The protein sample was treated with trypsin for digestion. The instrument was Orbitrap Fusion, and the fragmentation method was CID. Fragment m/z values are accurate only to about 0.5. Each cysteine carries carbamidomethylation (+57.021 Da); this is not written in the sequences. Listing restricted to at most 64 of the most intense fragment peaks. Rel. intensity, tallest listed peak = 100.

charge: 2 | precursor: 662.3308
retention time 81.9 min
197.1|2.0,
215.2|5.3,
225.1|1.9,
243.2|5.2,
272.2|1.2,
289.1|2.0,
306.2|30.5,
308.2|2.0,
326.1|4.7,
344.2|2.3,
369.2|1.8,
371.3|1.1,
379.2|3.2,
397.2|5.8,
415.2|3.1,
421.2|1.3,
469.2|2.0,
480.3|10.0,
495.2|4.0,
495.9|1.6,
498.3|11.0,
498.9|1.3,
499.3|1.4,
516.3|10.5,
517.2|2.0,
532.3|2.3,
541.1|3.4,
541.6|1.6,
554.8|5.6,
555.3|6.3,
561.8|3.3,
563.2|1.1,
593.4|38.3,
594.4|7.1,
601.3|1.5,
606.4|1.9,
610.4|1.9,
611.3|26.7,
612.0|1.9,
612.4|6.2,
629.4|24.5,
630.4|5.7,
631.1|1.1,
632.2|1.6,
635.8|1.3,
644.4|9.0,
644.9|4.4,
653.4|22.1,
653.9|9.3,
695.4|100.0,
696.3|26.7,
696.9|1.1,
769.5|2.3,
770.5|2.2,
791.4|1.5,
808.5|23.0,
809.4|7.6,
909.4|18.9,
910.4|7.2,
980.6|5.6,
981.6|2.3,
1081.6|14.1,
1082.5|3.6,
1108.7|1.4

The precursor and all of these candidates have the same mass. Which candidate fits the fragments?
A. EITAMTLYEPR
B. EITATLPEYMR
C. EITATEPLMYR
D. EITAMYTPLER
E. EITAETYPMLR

The answer is B, EITATLPEYMR. Matched b and y ions: 8 for A, 13 for B, 11 for C, 8 for D and 10 for E.

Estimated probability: 99%
Assigned peaks: 306.2 y2 +MR, 469.2 y3 +Y, 695.4 y5 +PE, 808.5 y6 +L, 909.4 y7 +T, 980.6 y8 +A, 1081.6 y9 +T, 243.2 b2 +EI, 344.2 b3 +T, 415.2 b4 +A, 516.3 b5 +T, 629.4 b6 +L, 289.1 y2-NH3, 532.3 y9-H2O++, 326.1 b3-H2O, 397.2 b4-H2O, 498.3 b5-H2O, 611.3 b6-H2O, 215.2 a2, 653.4 precursor-H2O++, 517.2 b5 isotope, 630.4 b6 isotope, 696.3 y5 isotope, 809.4 y6 isotope, 910.4 y7 isotope, 981.6 y8 isotope, 1082.5 y9 isotope